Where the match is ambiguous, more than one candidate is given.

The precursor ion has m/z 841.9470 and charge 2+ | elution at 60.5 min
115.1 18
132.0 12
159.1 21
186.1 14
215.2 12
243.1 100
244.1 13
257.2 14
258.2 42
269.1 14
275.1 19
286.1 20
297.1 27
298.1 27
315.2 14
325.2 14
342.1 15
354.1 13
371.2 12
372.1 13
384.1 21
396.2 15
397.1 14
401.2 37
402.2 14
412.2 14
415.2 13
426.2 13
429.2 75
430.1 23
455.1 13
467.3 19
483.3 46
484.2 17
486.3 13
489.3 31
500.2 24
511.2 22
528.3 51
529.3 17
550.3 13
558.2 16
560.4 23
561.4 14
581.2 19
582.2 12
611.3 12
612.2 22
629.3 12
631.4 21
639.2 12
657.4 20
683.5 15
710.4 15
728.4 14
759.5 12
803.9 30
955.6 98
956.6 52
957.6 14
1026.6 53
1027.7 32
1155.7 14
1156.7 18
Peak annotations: b2 = 115.1, Imm-W = 159.1, a3 = 215.2, b3 = 243.1, y2-H2O = 257.2, y2-NH3 = 258.2, y2 = 275.1, a4 = 401.2, b4-NH3 = 412.2, b4 = 429.2, b4 M+1 = 430.1, y4 = 489.3, a5 = 500.2, b5-NH3 = 511.2, b5 = 528.3, b5 M+1 = 529.3, y5 = 560.4, a6 = 629.3, y6 = 631.4, b6 = 657.4, b7-H2O = 710.4, b7 = 728.4, y7 = 759.5, y9 = 955.6, y9 M+1 = 956.6, y10 = 1026.6, y10 M+1 = 1027.7, y11 = 1155.7
Suggested sequence: GGQWVEAPVQAATIQK [high, 99%]
Calculated mass: 1681.8788 Da
Precursor error: +0.4 ppm
Intensity explained: 59%
Bond coverage: 11 of 15
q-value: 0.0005
Stretches of unproven order: P8-V9, T13-I14, Q15-K16

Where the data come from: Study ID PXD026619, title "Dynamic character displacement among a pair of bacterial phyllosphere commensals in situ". Species in the dataset: Rhizobium sp. Leaf68 and Sphingomonas sp. Leaf257. Digestion: trypsin. Instrument: Orbitrap Fusion; fragmentation: HCD. Low-resolution MS/MS; allow 0.5 m/z on fragment masses.